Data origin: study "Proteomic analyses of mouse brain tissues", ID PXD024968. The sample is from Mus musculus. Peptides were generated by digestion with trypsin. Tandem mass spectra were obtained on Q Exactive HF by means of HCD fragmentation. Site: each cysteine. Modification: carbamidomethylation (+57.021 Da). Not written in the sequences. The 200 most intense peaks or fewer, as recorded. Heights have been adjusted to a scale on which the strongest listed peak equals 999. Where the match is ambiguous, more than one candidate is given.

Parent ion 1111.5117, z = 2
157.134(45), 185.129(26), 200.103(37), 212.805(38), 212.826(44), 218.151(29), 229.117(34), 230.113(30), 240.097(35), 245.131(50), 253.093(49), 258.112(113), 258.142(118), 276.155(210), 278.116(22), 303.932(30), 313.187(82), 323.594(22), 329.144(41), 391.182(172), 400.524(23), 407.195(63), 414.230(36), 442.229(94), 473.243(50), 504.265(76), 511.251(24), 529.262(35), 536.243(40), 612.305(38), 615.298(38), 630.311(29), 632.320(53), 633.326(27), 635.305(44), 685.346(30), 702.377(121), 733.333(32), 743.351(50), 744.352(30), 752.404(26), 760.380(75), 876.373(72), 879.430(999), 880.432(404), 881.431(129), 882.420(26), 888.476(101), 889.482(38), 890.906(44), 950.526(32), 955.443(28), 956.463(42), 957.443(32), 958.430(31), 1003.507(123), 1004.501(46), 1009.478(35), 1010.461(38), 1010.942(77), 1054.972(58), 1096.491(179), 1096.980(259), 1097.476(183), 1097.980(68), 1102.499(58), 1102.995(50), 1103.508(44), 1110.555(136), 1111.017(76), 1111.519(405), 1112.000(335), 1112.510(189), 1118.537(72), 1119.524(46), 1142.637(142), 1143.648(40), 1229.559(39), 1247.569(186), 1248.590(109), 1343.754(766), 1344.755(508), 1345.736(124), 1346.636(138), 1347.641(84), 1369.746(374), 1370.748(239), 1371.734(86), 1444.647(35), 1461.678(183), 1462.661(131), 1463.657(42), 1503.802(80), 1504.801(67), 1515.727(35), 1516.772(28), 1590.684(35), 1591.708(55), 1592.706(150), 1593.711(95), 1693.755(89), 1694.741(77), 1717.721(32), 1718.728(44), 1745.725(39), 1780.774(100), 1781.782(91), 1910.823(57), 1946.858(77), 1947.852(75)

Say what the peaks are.
276.155 = y2 +EK; 391.182 = y3 +D; 504.265 = y4 +L; 632.320 = y5 +Q; 760.380 = y6 +Q; 888.476 = y7 +K; 1003.507 = y8 +D; 1118.537 = y9 +N[Deamidated]; 1247.569 = y10 +E; 1346.636 = y11 +V; 1461.678 = y12 +D; 1592.706 = y13 +M; 1693.755 = y14 +T; 1780.774 = y15 +S; 890.906 = y15^2; 1054.972 = y18^2 +AQE; 185.129 = b2 +LA; 313.187 = b3 +Q; 442.229 = b4 +E; 529.262 = b5 +S; 630.311 = b6 +T; 876.373 = b8 +MD; 1462.661 = b13; 1590.684 = b14 +Q; 1718.728 = b15 +Q; 1946.858 = b17 +LD; 258.142 = y2-H2O; 615.298 = y5-NH3; 1229.559 = y10-H2O; 1010.461 = y17-H2O^2; 1010.942 = y17-NH3^2; 511.251 = b5-H2O; 612.305 = b6-H2O; 743.351 = b7-H2O; 957.443 = b9-H2O; 958.430 = b9-NH3; 1444.647 = b13-H2O; 157.134 = a2; 1102.499 = precursor-H2O^2; 200.103 = internal-AQ; 229.117 = internal-VE; 329.144 = internal-AQE; 633.326 = y5 iso1; 744.352 = b7-H2O iso1; 889.482 = y7 iso1; 1102.995 = precursor-H2O^2 iso1; 1347.641 = y11 iso1; 1463.657 = b13 iso1; 1593.711 = y13 iso1; 1781.782 = y15 iso1; 1947.852 = b17 iso1

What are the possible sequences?
1) LAQESTMDVEN[Deamidated]DKQQLDEK | 99%

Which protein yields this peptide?
Myosin-1 (Myh1, Q5SX40), residues 1068 to 1086.